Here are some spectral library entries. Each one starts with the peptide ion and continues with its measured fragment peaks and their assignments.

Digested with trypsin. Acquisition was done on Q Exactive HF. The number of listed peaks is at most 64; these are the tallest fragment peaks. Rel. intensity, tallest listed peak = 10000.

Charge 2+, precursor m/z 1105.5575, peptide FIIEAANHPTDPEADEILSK
(1976.979 1455) (b18)
(1863.889 2035) (b17)
(1836.876 451) (y17)
(1750.793 2778) (b16)
(1707.820 430) (y16)
(1636.758 757) (y15)
(1621.744 1909) (b15)
(1566.756 455)
(1565.716 1363)
(1506.705 739) (b14)
(1490.661 840)
(1451.702 1844) (y13)
(1436.701 409)
(1435.679 1208) (b13)
(1361.595 773)
(1314.640 10000) (y12)
(1296.626 943) (y12-H2O)
(1248.517 798)
(1217.591 428) (y11)
(1209.589 7077) (b11)
(1192.566 909) (b11-NH3)
(1097.531 1791)
(1097.047 2732) (parent-NH3^2)
(1096.550 1128) (parent-H2O^2)
(1081.500 435)
(1001.511 8671) (y9)
(975.471 1226) (y18^2)
(968.417 482)
(949.432 453)
(918.940 479) (y17^2)
(896.461 6496) (b8)
(875.894 1860) (b16^2)
(868.467 2414) (a8)
(854.413 1448) (y16^2)
(852.468 1083)
(851.449 416)
(818.896 392) (y15^2)
(811.368 1861) (b15^2)
(802.361 397) (b15-H2O^2)
(783.377 999) (y14^2)
(775.419 1354) (y7)
(759.405 1056) (b7)
(704.379 870) (y6)
(681.303 386)
(645.360 1470) (b6)
(636.300 397)
(589.358 2071) (y5)
(574.324 1173) (b5)
(542.209 1210) (internal PEADE)
(532.275 860)
(503.284 888) (b4)
(461.240 762)
(460.313 1808) (y4)
(413.168 861) (internal DPEA)
(374.243 952) (b3)
(347.228 4367) (y3)
(314.172 482) (internal IEA)
(261.160 3300) (b2)
(245.078 394) (internal DE)
(243.134 1036) (internal IE)
(234.144 4894) (y2)
(233.164 2417) (a2)
(216.135 921) (y2-H2O)
(204.086 834)
Confidence: 99%

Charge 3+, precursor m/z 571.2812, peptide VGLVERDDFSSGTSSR
(1058.428 206) (y10)
(1031.509 571) (b9)
(1013.523 295)
(898.479 417)
(884.443 1423) (b8)
(880.469 210)
(829.409 466)
(828.388 1031) (y8)
(806.882 10000) (y15^2)
(797.875 1131) (y15-H2O^2)
(788.869 416)
(785.379 861)
(778.371 2529) (y14^2)
(769.448 4453)
(751.437 210)
(721.829 5190) (y13^2)
(712.821 525) (y13-H2O^2)
(703.822 206)
(686.340 548)
(681.318 1909) (y7)
(672.393 271)
(672.291 2869) (y12^2)
(663.786 331) (y12-NH3^2)
(663.294 833) (y7-H2O)
(615.269 514)
(607.773 767) (y11^2)
(594.285 2783) (y6)
(573.327 683)
(526.284 809)
(507.253 2356) (y5)
(502.263 436)
(458.296 425)
(457.895 202)
(450.228 645) (y4)
(385.224 1451)
(373.133 607)
(349.182 560) (y3)
(345.212 1021)
(345.142 673)
(332.155 439) (y3-NH3)
(312.154 484)
(310.102 389)
(302.097 470)
(288.639 431) (y6-H2O^2)
(270.181 1261) (b3)
(245.124 334) (y2-NH3)
(245.076 1110)
(244.165 1191)
(244.093 2284)
(225.160 203)
(217.081 317)
(214.118 345)
(213.159 399) (internal LV)
(185.165 626) (internal LV-CO)
(175.119 726) (y1)
(172.107 348)
(171.113 204) (internal GL)
(157.097 1058) (b2)
(147.113 871)
(136.076 621)
(130.086 206)
(129.102 1908) (a2)
(129.066 587)
(120.081 1780) (immonium F)
Confidence: 99%

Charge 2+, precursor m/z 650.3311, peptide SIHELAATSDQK
(1100.515 531)
(1099.544 742) (y10)
(1025.502 421) (b10)
(963.480 1369)
(962.490 3049) (y9)
(944.470 486) (y9-H2O)
(833.438 3195) (y8)
(825.376 481)
(722.374 432) (b7)
(721.359 431)
(720.345 2863) (y7)
(632.377 756)
(580.307 1724) (b5)
(578.275 1250) (y5)
(550.272 10000) (y10^2)
(541.267 1347) (y10-H2O^2)
(504.283 606)
(486.270 1283)
(477.229 580) (y4)
(467.223 3545) (b4)
(438.233 1977)
(433.243 581)
(415.233 651)
(390.234 1792)
(359.030 589)
(355.158 433)
(338.183 3822) (b3)
(332.196 1342)
(320.171 1460) (b3-H2O)
(319.198 1704)
(275.171 2394) (y2)
(267.108 1749) (internal HE)
(261.160 625)
(258.144 2870) (y2-NH3)
(257.161 1422) (y2-H2O)
(249.097 394) (internal HE-H2O)
(233.164 464)
(218.150 773)
(216.044 421)
(213.160 404)
(173.129 1733) (a2)
(147.112 2491) (y1)
(130.086 527) (y1-NH3)
(129.103 2549) (y1-H2O)
(121.605 372)
(120.082 455)
(110.072 4679) (immonium H)
Confidence: 99%